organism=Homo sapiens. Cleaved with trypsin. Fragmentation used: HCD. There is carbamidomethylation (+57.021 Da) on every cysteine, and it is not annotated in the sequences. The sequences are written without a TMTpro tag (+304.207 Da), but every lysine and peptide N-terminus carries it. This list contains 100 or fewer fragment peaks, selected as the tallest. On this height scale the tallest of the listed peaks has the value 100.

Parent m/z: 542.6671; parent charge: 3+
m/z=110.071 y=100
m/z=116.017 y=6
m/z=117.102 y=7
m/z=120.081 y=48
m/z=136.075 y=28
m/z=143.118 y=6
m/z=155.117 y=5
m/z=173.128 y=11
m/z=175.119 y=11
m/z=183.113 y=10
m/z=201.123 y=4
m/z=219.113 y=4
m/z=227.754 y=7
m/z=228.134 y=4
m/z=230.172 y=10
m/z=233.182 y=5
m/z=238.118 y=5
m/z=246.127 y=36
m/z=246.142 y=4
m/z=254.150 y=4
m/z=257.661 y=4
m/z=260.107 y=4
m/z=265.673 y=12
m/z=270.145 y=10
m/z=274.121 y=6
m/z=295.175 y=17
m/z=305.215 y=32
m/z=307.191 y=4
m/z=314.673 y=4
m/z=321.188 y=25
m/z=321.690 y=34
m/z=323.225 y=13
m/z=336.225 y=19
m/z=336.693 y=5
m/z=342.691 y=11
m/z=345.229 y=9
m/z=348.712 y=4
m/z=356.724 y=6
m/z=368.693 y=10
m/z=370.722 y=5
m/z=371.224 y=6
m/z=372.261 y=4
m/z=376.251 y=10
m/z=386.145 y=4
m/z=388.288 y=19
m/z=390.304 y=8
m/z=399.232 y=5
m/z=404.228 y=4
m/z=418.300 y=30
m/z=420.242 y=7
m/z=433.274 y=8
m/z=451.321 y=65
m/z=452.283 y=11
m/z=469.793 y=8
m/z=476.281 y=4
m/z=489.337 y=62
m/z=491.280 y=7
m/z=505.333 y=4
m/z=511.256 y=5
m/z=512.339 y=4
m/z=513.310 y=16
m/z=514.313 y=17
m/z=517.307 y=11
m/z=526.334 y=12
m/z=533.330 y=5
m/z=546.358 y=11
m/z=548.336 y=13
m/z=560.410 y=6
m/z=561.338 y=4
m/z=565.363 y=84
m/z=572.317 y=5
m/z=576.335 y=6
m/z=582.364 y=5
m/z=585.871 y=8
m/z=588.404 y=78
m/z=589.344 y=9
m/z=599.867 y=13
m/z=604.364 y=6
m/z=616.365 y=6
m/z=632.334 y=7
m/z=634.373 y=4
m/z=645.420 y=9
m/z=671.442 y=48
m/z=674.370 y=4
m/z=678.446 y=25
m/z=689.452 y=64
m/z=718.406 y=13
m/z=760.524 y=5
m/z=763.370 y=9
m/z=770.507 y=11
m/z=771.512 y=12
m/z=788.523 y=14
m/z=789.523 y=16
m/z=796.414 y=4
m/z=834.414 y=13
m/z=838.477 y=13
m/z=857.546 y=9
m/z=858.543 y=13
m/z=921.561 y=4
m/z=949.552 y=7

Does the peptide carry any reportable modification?
The answer is no.

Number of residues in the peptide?
A total of 9 residues.

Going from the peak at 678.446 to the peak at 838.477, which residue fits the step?
A gap of 160.031 fits cysteine (C) with carbamidomethylation, residue mass 160.031.

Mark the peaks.
y2 565.363 | b3 588.404 | y1 451.321 | b4 689.452 | b2 489.337 | b4-H2O 671.442 | cleaved tag 305.215 | b1 418.300 | y3 678.446 | b5 788.523 | y2-NH3 548.336 | y4 838.477 | b5-H2O 770.507 | a1 390.304 | a3 560.410 | a5 760.524

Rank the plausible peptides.
LAVTVCINK
Certainty: 99%

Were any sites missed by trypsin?
Missed sites: 0.

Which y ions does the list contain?
y1, y2, y3 and y4.

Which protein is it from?
116 kDa U5 small nuclear ribonucleoprotein component (EFTUD2, Q15029), residues 251 to 259.

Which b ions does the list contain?
b1, b2, b3, b4 and b5.